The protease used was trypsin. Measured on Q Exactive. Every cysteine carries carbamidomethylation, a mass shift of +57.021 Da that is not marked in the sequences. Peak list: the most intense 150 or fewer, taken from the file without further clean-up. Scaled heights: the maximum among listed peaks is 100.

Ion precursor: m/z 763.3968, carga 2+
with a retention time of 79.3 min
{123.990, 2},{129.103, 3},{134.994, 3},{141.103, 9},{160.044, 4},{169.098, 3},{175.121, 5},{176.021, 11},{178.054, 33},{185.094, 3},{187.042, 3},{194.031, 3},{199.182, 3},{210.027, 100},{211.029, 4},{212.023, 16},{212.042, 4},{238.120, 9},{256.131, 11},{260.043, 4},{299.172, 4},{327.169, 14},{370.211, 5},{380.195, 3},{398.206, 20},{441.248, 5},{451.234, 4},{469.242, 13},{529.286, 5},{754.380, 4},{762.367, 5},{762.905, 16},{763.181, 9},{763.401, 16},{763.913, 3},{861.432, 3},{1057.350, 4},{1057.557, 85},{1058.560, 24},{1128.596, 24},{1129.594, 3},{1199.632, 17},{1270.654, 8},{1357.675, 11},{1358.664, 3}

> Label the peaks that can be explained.
| m/z | ion |
|---|---|
| 175.121 | y1 |
| 861.432 | y7 |
| 1057.557 | y9 |
| 529.286 | y9^2 |
| 1128.596 | y10 |
| 1199.632 | y11 |
| 169.098 | b2 |
| 256.131 | b3 |
| 327.169 | b4 |
| 398.206 | b5 |
| 469.242 | b6 |
| 238.120 | b3-H2O |
| 380.195 | b5-H2O |
| 451.234 | b6-H2O |
| 141.103 | a2 |
| 299.172 | a4 |
| 370.211 | a5 |
| 441.248 | a6 |
| 763.401 | prec^2 |
| 185.094 | internal PS |
| 1058.560 | y9 isotope |
| 1129.594 | y10 isotope |

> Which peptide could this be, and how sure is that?
1. APSAAAPVVSELEER [0.99]

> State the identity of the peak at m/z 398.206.
Peak at m/z 398.206, assigned b5: the first 5 residues (APSAA), charge 1+.